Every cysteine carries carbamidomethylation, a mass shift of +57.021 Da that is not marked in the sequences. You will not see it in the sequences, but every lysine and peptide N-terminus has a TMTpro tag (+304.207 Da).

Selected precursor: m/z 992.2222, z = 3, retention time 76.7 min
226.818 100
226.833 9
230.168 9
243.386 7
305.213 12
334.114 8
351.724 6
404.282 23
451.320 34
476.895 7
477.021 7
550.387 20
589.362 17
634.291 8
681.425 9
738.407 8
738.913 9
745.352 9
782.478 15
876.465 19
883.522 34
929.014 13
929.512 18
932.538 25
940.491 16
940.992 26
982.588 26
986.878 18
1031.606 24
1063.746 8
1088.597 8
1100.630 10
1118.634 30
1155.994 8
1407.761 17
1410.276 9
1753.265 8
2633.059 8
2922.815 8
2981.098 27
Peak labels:
305.213  cleaved tag
404.282  b1
451.320  y1
550.387  y2
589.362  b3
634.291  internal PGINHD
681.425  y3
738.407  y10++
738.913  y10++ isotope
782.478  y4
876.465  b14++
883.522  y5
929.014  y14++
929.512  y14++ isotope
932.538  b6
940.491  b15++
940.992  b15++ isotope
982.588  y6
1031.606  b7
1088.597  b18-NH3++
1100.630  b8-H2O
1118.634  b8
Possible sequences:
* VANLTEVSPGINHDQIVTTMVK | near certain
PTMs: only the fixed ones
Chemical formula: C118[13C]14H222N30[15N]4O40S
Calculated mass: 2973.6454 Da
Bond coverage: 14 of 21
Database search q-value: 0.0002
Source protein: Lipoate-protein ligase A (lplA, P60809)
Taxon: Bdellovibrio bacteriovorus

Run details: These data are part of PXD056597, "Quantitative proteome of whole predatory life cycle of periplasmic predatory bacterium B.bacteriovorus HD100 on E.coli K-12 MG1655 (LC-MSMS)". The sample under study is from Bdellovibrio bacteriovorus HD100. The sample: strain: HD100 and K-12 MG1655; material: cell pellet; genotype: wild type; medium: Ca/HEPES buffer. The proteins had been digested by trypsin. Note that the instrument was Orbitrap Fusion Lumos.